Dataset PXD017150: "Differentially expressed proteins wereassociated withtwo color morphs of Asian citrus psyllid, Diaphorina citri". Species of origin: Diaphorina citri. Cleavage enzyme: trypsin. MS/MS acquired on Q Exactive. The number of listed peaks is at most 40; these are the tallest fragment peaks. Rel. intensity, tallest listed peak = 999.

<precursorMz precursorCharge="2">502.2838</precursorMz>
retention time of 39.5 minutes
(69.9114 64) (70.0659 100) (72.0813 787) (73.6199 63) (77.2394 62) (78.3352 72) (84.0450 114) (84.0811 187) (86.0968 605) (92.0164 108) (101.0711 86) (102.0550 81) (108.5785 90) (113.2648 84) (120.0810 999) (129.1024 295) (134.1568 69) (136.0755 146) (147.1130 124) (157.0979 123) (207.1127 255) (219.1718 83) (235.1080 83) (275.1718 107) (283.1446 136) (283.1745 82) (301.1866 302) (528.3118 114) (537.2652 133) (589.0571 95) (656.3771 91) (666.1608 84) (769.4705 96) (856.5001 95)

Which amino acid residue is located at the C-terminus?
It is lysine (K).

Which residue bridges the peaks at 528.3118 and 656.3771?
gap=128.0653; residue=glutamine (Q); residue mass=128.0586

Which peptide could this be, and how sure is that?
1) FSLQLNPGK (99%)

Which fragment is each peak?
70.07	immonium P
84.05	immonium Q-NH3
84.08	immonium K-NH3
86.10	immonium L/I
101.07	immonium Q
120.08	immonium F
129.10	y1-H2O
147.11	y1
207.11	a2
235.11	b2
283.17	y3-H2O
301.19	y3
528.31	y5
656.38	y6
769.47	y7
856.50	y8

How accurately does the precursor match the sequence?
From the calculated m/z, 502.2822, an error of +3.2 ppm follows.

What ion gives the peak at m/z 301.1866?
Peak at m/z 301.1866, assigned y3: the last 3 residues (PGK), charge 1+.

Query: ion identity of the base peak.
m/z 120.0810 is labelled immonium F, which refers to the immonium ion of phenylalanine.